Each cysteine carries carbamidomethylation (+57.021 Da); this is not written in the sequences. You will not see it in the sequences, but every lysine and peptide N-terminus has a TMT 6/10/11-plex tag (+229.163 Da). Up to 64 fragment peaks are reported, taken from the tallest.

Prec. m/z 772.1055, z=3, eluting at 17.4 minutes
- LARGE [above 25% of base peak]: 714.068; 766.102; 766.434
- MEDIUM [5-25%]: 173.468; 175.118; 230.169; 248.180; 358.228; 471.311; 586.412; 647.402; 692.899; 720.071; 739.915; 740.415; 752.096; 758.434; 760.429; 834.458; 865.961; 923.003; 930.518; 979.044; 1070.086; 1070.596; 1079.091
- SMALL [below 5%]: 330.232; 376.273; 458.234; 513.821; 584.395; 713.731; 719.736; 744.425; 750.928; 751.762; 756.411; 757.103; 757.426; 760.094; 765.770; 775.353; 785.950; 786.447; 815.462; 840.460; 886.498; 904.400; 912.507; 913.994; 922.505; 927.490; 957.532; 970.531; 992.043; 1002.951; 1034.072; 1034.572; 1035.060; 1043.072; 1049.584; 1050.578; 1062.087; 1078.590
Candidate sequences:
  QLLCAAAIGTRPADKDR, 99%
Modifications: only the fixed ones
Calculated monoisotopic mass: 2313.2993 Da
Precursor error: -2.0 ppm
Share of listed intensity explained: 64%
Cleavages seen: 10 of 16
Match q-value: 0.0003
From protein: Inosine-5'-monophosphate dehydrogenase (CTHT_0060430, G0SF13)
Location: 259-275
Taxon: Chaetomium thermophilum
Measured neutral mass: 2313.295 Da
What each peak is:
- y1, 175.118
- y3, 647.402
- y6, 930.518
- y13^2, 785.950
- y14^2, 865.961
- y15^2, 922.505
- y16^2, 979.044
- b1, 358.228
- b2, 471.311
- b3, 584.395
- b4, 744.425
- b5, 815.462
- b6, 886.498
- b7, 957.532
- b11^2, 692.899
- b14^2, 834.458
- b16^2, 1070.596
- y6-H2O, 912.507
- y15-NH3^2, 913.994
- y16-NH3^2, 970.531
- b16-NH3^2, 1062.087
- a1, 330.232
- parent-H2O^3, 766.102
- parent-NH3^3, 766.434
- internal-PADKD, 756.411
- whole tag, 230.169
- y13^2 iso1, 786.447
- y15^2 iso1, 923.003

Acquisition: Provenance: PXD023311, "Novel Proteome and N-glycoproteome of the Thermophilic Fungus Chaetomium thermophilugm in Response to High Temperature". Sampled organism(s): Thermochaetoides thermophila. Conditions of this sample: strain: CGMCC 3.17990; material: mycelium; medium: CCM medium; time: 3 days growth; temperature: 30, 50 and 55 °C mixed in one TMT set; fraction: 7. Digestion of the proteins employed trypsin. Run on Q Exactive Plus, fragmented with HCD.